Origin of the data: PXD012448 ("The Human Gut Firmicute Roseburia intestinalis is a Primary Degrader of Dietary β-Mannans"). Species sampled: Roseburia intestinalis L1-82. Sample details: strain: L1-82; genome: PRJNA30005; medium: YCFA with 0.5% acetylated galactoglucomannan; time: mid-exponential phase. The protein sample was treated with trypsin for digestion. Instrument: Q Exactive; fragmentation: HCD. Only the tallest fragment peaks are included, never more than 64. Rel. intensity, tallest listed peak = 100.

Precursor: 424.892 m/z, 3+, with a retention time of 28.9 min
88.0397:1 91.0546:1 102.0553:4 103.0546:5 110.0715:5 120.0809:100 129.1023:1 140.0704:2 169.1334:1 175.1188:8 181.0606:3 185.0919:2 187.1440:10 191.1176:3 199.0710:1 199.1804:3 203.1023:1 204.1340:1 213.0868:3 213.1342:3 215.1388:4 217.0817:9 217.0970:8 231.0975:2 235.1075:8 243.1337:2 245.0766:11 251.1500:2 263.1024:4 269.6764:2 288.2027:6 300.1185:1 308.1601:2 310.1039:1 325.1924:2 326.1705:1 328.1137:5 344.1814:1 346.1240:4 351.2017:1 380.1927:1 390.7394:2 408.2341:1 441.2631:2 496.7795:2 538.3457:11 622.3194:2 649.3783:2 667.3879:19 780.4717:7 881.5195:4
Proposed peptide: FDETIELHIR
Chance of being right: 99%
Modified residues: none
Chemical formula: C57H89N15O18
Calculated mass: 1271.6510 Da
Share of listed intensity explained: 87%
Bonds covered: 8 of 9
From protein: Large ribosomal subunit protein uL1 (rplA, C7G6S5)
Position in protein: 37-46
Organism: Roseburia intestinalis
Neutral mass: 1271.654 Da
Fragment annotation: imm. F = 120.08, y5+ = 667.39, y4+ = 538.35, int DE = 245.08, int TI-CO = 187.14, int DE-CO = 217.08, a2+ = 235.11, y1+ = 175.12, y6+ = 780.47, y2+ = 288.20, int DET-H2O = 328.11, imm. H = 110.07, b2+ = 263.10, y7+ = 881.52, imm. E = 102.06, int DET = 346.12, int TI = 215.14, int ET-H2O = 213.09, y3++ = 213.13, int IE = 243.13, y8-H2O++ = 496.78, y5-H2O+ = 649.38, y6++ = 390.74, int ET = 231.10, y5-H2O++ = 325.19, int LH = 251.15, y4++ = 269.68, y7++ = 441.26, int ET-CO = 203.10, y3-NH3+ = 408.23, imm. D = 88.04, int ETI = 344.18, int ETI-H2O = 326.17, int ELH = 380.19